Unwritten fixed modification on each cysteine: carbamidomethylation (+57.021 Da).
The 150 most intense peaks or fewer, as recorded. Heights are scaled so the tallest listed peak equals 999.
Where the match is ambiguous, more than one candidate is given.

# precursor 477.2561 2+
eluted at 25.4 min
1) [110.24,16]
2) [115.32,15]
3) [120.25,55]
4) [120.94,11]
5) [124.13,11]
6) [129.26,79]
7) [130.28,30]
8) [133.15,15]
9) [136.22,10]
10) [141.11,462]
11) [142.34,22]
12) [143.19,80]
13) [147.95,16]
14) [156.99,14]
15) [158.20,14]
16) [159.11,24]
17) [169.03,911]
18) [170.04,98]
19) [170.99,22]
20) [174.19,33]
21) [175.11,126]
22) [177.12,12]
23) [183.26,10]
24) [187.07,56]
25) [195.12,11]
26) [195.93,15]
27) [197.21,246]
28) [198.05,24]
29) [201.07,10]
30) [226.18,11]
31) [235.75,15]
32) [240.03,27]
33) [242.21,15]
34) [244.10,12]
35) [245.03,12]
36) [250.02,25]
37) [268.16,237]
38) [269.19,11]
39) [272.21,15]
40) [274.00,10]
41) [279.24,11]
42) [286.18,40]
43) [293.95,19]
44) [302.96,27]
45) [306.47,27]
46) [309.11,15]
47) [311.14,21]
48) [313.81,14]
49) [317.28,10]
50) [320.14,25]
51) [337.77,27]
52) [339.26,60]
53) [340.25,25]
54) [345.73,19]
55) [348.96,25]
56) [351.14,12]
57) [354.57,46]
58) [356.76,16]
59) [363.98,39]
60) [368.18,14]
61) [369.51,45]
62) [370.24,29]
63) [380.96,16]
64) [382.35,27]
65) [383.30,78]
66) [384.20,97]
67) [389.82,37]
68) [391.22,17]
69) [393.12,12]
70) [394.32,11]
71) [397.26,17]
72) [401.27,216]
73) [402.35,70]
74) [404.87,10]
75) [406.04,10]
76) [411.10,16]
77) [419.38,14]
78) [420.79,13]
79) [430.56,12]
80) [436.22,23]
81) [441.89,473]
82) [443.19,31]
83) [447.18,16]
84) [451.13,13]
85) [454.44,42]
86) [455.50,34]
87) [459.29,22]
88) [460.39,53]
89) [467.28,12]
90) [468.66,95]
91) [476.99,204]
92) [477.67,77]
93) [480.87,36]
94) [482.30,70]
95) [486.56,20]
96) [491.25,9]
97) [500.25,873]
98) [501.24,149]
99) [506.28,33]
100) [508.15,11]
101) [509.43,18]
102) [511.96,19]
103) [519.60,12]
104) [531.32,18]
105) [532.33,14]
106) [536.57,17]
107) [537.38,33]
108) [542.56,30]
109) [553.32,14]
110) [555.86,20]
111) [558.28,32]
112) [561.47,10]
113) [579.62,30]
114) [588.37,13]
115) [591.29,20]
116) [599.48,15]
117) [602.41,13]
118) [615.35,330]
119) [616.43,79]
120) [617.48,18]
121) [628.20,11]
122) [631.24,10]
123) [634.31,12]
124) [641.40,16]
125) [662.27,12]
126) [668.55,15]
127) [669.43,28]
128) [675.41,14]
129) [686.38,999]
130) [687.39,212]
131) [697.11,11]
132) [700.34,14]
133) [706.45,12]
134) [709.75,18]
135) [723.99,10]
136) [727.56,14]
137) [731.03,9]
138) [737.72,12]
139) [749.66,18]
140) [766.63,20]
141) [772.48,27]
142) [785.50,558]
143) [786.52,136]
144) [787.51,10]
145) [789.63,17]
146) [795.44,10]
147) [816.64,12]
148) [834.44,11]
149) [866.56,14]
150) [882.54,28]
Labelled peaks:
175.11: y1
401.27: y3
500.25: y4
615.35: y5
686.38: y6
785.50: y7
882.54: y8
441.89: y8^2+
169.03: b2
268.16: b3
339.26: b4
286.18: y2-18
383.30: y3-18
384.20: y3-17
482.30: y4-18
669.43: y6-17
436.22: b5-18
141.11: a2
402.35: y3 M+1
501.24: y4 M+1
616.43: y5 M+1
687.39: y6 M+1
786.52: y7 M+1
Potential peptides:
1. APVADVPER (confident, 99%)
Precursor mass error: -0.2 ppm
Backbone bonds with an ion: 7 of 8
Protein: Alanine--tRNA ligase (alaS, A9W5Y4)
Species: Methylorubrum extorquens
Observed mass: 952.498 Da
Order taken from the database: P7-E8

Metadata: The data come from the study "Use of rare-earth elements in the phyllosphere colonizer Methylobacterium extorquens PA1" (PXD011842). Organism(s): Methylorubrum extorquens PA1. Sample details: strain: PA1; material: bacterial cells. Digestion: trypsin. MS/MS on Orbitrap Fusion, fragmentation by HCD. Low-resolution MS/MS; allow 0.5 m/z on fragment masses.